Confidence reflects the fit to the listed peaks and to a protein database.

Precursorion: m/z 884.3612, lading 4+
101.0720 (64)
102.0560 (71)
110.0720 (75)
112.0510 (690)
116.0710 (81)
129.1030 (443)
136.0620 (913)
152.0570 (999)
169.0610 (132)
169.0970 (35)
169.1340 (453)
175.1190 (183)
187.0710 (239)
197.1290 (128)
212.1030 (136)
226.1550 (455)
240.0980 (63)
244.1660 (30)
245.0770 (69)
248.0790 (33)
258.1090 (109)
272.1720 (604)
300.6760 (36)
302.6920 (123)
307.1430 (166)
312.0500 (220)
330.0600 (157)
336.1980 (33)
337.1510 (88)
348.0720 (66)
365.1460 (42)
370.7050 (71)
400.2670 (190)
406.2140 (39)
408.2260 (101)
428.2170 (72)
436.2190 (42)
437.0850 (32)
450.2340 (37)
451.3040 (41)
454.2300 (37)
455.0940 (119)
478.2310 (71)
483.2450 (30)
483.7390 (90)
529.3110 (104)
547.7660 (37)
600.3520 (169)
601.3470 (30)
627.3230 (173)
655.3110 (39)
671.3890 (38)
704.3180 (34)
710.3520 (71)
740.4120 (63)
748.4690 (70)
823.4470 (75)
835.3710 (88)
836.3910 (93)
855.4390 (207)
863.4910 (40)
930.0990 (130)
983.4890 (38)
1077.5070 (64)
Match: EGAPVPKPKPTVDEDS(ph)EGS(ph)EDEQDS(ph)AAEKPR - 0.45; or EGAPVPKPKPT(ph)VDEDS(ph)EGSEDEQDS(ph)AAEKPR - 0.20; or EGAPVPKPKPT(ph)VDEDSEGS(ph)EDEQDS(ph)AAEKPR - 0.15
Peaks accounted for, taking the likeliest candidate: [(272.1720, "y2"), (187.0710, "b2"), (855.4390, "y8-H3PO4"), (400.2670, "y3"), (175.1190, "y1"), (600.3520, "y5"), (169.0610, "b2-H2O"), (258.1090, "b3"), (529.3110, "y4"), (337.1510, "b4-H2O"), (428.2170, "y8-H3PO4^2"), (370.7050, "y7-H3PO4^2"), (102.0560, "a1"), (101.0720, "Q immonium"), (240.0980, "b3-H2O"), (740.4120, "y7-H3PO4"), (436.2190, "b5-H2O"), (451.3040, "internal PKPK"), (983.4890, "y9-H3PO4"), (671.3890, "y6"), (454.2300, "b5"), (300.6760, "y5^2"), (336.1980, "y6^2"), (601.3470, "b12^2")]

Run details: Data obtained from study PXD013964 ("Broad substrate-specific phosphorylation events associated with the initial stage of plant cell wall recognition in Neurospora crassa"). Biological source: Neurospora crassa. Experimental condition: strain: FGSC 2489; genotype: wild type; medium: Vogel's salts, pre-grown on 2% sucrose; treatment: glucomannodextrins; dose: 2 mM; time: 2 minute; extract: IMAC phosphopeptide enrichment. Protein cleavage by trypsin. Acquisition was done on Q Exactive.